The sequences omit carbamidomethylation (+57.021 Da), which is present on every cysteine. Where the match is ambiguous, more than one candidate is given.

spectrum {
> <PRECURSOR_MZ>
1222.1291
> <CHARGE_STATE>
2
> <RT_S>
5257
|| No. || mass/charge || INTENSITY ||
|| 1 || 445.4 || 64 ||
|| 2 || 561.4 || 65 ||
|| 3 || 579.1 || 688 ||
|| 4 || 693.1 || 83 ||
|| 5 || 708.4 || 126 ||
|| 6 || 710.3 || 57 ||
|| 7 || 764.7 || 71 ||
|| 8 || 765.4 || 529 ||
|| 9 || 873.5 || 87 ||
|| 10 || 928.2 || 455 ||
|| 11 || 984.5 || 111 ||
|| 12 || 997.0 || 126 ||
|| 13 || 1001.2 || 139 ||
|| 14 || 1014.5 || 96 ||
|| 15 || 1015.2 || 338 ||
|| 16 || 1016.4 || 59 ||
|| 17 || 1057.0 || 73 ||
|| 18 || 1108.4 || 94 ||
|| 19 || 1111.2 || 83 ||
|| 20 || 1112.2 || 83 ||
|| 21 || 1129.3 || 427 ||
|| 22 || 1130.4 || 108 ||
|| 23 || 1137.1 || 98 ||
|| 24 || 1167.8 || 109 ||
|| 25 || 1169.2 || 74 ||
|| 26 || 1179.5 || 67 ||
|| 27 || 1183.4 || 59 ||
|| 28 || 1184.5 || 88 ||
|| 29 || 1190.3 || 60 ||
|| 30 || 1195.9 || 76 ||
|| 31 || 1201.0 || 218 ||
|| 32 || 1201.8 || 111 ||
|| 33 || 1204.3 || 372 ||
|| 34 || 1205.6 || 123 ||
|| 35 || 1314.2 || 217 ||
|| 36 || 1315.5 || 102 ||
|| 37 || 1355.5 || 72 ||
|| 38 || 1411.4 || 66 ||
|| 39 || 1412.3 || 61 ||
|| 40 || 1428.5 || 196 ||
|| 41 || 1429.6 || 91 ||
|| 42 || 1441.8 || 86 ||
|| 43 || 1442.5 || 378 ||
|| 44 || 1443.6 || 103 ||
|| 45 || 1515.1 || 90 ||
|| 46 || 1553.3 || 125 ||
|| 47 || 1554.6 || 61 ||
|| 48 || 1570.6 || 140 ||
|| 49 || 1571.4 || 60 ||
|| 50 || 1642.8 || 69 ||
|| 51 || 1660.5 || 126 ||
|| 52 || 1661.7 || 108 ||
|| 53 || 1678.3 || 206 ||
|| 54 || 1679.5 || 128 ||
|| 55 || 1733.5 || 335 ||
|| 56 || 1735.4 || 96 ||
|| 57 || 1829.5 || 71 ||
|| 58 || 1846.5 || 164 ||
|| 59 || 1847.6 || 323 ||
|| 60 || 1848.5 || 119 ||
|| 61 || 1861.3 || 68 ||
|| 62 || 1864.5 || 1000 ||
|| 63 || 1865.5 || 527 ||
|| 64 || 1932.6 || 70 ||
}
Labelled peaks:
m/z 1864.5: b17
m/z 579.1: y5
m/z 765.4: y7
m/z 1865.5: b17 isotope
m/z 928.2: y8
m/z 1129.3: y10
m/z 1442.5: y13
m/z 1015.2: y9
m/z 1733.5: y15
m/z 1428.5: b13
m/z 1570.6: y14
m/z 1001.2: b9
m/z 708.4: y6
m/z 1660.5: b15-H2O
m/z 1130.4: y10 isotope
m/z 1443.6: y13 isotope
m/z 1108.4: y20 2+
m/z 1429.6: b13 isotope
m/z 1184.5: b11-NH3
m/z 873.5: b8
m/z 1111.2: y10-H2O
m/z 693.1: b7-NH3
m/z 1355.5: y12
m/z 1932.6: y17
m/z 1411.4: b13-NH3
m/z 1412.3: b13-NH3 isotope
m/z 1571.4: y14 isotope
m/z 1016.4: y9 isotope
m/z 1183.4: b11-H2O
m/z 710.3: b7
Top hit: INVLAAQYQSLLNSYGEPVDDK[+6.0201]
P(correct): 0.99
Share of listed intensity explained: 62%
Backbone bonds with an ion: 12 of 21
Source protein: Dynamin-1-like protein (Dnm1l, Q8K1M6)
Protein positions: 308-329
Measured neutral mass: 2442.244 Da
Stretches of unproven order: I1-N2, V3-A5, A6-Q7, P18-K22

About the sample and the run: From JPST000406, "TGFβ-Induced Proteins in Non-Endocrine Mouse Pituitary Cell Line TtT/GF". Organism(s): Mus musculus. Recorded for this sample: strain: TtT/GF; material: cultured cells; silac mix: vehicle (light) and SB431542 TGFβ receptor I inhibitor (heavy); fraction: fraction 2. The enzyme used for digestion was trypsin. Instrument: LTQ Orbitrap. Fragment masses are of low resolution, good to about 0.5 m/z.